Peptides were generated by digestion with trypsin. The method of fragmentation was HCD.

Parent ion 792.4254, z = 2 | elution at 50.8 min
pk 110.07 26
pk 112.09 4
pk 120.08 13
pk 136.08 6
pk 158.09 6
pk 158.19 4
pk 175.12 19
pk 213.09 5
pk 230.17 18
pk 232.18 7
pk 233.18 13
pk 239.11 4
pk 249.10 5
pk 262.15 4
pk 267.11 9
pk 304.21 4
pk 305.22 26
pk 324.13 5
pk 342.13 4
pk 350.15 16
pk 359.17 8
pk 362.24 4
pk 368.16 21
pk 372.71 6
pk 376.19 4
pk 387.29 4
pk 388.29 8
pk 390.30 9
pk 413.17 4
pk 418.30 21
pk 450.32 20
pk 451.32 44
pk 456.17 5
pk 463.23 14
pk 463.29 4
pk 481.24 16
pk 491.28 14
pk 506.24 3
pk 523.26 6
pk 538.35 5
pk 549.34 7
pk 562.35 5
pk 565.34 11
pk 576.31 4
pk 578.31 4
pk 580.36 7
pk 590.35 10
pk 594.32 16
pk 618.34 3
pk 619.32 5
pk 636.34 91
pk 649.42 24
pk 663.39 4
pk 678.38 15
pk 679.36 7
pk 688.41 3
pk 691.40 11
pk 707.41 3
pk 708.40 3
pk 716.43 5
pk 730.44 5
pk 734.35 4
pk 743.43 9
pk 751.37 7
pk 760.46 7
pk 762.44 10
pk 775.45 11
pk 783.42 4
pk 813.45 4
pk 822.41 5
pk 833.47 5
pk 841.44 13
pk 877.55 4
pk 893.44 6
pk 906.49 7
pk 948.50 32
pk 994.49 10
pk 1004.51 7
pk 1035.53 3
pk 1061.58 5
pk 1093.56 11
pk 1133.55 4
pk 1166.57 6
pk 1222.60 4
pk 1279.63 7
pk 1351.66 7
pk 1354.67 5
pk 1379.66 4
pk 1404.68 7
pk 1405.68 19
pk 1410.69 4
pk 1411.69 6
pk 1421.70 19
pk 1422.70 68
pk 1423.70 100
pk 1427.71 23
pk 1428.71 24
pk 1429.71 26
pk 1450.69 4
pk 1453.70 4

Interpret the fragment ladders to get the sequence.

The precursor at m/z 792.4254, charge 2+, has a neutral mass of 1582.836 Da.

Stepping through the y ions from the C-terminus, beginning from water plus a proton (19.018):
y1 175.12: +156.10 = R
y2 262.15: +87.03 = S
y3 376.19: +114.04 = N
y4 523.26: +147.07 = F
y5 636.34: +113.08 = L/I
y6 751.37: +115.03 = D
y7 822.41: +71.04 = A
y8 893.44: +71.03 = A
y9 994.49: +101.05 = T
y10 1093.56: +99.07 = V
y11 1222.60: +129.04 = E
Between the last y ion and the whole peptide (MH+): 361.24 = G with the terminal +304.21

We read the b series from the N-terminus, starting from a proton (1.007):
b1 362.24: +361.23 = G with the terminal +304.21
b2 491.28: +129.04 = E
b3 590.35: +99.07 = V
b4 691.40: +101.05 = T
b5 762.44: +71.04 = A
b6 833.47: +71.03 = A
b7 948.50: +115.03 = D
b8 1061.58: +113.08 = L/I

Assigned peptide (tmtpro)-GEVTAADLFNSR, theoretical mass 1582.828 Da. These steps cannot tell L from I.

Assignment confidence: 0.99
Matched peaks:
636.34  y5
948.50  b7
305.22  whole tag
175.12  y1
491.28  b2
120.08  imm. F
691.40  b4
1093.56  y10
994.49  y9
590.35  b3
762.44  b5
359.17  y3-17
751.37  y6
158.09  y1-17
893.44  y8
523.26  y4
1061.58  b8
562.35  a3
822.41  y7
619.32  y5-17
833.47  b6
734.35  y6-17
362.24  b1
376.19  y3
262.15  y2
112.09  imm. R-17
783.42  precursor-18^2
463.29  a2
1222.60  y11
506.24  y4-17
618.34  y5-18
Likely co-fragmented peptide: (tmtpro)-IMEYYEK(tmtpro) (2+, m/z 792.44): y1 451.32, b2 549.34, y2 580.36, b3 678.38, y3 743.43, b4 841.44, y4 906.49, b5 1004.51, y5 1035.53, b6 1133.55, y6 1166.57